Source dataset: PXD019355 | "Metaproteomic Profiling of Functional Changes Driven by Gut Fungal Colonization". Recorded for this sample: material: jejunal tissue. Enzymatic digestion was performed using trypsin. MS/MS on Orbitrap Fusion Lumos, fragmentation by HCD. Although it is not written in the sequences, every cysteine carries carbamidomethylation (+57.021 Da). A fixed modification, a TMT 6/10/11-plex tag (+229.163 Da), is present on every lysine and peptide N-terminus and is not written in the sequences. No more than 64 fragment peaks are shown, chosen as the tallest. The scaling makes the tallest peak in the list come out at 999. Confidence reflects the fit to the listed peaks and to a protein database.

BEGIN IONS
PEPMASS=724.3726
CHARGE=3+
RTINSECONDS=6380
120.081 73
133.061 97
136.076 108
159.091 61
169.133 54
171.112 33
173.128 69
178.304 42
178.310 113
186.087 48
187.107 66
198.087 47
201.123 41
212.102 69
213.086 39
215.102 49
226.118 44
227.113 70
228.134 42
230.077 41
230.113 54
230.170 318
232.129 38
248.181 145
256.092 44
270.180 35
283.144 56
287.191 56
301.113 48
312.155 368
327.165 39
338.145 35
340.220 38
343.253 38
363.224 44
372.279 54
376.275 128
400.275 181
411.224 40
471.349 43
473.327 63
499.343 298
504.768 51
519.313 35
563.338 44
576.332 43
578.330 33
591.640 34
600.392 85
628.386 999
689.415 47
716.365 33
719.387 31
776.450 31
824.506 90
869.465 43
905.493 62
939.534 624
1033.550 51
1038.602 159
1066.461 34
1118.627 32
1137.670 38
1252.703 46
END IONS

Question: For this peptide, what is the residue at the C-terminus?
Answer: Asparagine [N].

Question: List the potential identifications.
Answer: GLVEPVDVVDNADGTQTVN 0.99

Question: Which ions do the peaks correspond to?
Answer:
133.06,y1
173.13,internal TV-CO
186.09,internal NA
201.12,internal TV
212.10,internal TQ-H2O
215.10,y2-NH3
230.08,internal DN
230.11,internal TQ
230.17,intact tag
232.13,y2
287.19,b1
301.11,internal DNA
312.16,internal PVD
372.28,a2
400.28,b2
411.22,internal PVDV
471.35,a3
499.34,b3
600.39,a4
628.39,b4
824.51,b6
939.53,b7
1038.60,b8
1137.67,b9
1252.70,b10